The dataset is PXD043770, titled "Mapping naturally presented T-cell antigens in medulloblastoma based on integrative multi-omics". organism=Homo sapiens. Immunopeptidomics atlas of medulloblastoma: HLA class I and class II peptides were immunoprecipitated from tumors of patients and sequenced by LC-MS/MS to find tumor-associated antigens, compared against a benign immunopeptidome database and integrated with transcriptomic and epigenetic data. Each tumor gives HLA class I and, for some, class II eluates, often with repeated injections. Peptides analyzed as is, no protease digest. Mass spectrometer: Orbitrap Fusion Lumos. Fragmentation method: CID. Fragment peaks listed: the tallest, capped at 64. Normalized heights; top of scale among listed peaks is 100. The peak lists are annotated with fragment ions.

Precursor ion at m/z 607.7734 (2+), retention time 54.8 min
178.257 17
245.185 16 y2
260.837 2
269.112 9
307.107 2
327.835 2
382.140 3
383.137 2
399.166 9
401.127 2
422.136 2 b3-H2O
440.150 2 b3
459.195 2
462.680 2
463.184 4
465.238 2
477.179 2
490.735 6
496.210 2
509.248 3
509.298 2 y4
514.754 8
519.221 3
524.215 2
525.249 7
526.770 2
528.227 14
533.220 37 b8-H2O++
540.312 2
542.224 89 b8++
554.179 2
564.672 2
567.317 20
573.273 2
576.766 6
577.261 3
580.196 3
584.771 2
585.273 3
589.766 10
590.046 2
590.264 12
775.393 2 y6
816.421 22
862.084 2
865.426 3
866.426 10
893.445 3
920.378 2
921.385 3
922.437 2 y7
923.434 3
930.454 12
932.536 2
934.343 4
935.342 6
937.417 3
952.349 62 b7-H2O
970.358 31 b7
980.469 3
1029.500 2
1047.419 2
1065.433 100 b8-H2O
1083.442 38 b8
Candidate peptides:
* EYM[+15.9949]EHTYLI (prob. 0.99)
Calculated mass: 1213.5325 Da
Bonds covered: 5 of 8
Species: Homo sapiens
Neutral mass: 1213.532 Da